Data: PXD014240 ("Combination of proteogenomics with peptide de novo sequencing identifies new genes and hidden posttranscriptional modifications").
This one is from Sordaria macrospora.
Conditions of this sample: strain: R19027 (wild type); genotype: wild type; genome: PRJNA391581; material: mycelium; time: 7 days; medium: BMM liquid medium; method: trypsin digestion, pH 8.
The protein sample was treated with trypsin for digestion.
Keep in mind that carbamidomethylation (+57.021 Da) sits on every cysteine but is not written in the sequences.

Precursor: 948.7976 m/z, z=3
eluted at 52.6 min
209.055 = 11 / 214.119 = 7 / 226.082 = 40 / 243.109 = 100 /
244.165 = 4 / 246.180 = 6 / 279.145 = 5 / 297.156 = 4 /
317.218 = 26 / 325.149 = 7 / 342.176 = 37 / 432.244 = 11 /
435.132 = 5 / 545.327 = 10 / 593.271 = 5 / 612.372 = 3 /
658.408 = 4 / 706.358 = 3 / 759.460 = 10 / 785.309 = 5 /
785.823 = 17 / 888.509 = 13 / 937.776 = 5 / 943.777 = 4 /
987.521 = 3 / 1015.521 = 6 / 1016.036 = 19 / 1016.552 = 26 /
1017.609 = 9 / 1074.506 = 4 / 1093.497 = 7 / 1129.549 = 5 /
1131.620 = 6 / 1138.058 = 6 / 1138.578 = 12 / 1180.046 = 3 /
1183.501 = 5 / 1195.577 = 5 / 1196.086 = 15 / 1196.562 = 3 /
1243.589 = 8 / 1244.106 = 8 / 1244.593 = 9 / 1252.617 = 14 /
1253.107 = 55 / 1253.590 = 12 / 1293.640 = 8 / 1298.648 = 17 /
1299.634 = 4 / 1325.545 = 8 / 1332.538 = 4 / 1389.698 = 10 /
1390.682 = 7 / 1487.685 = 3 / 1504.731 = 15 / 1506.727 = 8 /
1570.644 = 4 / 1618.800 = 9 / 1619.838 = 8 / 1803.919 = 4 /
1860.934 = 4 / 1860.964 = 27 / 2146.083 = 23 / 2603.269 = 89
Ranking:
1) NQVNDEDGLGGKIDEEDKETILDAVK (secure)
Modifications: none
Molecular formula: C118H194N32O49
Theoretical neutral mass: 2843.3672 Da
Precursor mass error: +1.3 ppm
Intensity explained: 37%
Cleavages seen: 13 of 25
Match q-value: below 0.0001
From protein: Endoplasmic reticulum chaperone BiP (SMACR_06157, A0A8S8ZYZ2)
Residues: 584-609
Measured neutral mass: 2843.371 Da
Annotation:
243.109 b2
226.082 b2-NH3
342.176 b3
317.218 y3
1504.731 y13
888.509 y8
432.244 y4
545.327 y5
1389.698 y12
759.460 y7
1243.589 y23-NH3++
325.149 b3-NH3
1015.521 y19++
1131.620 y10
246.180 y2
658.408 y6
1487.685 y13-NH3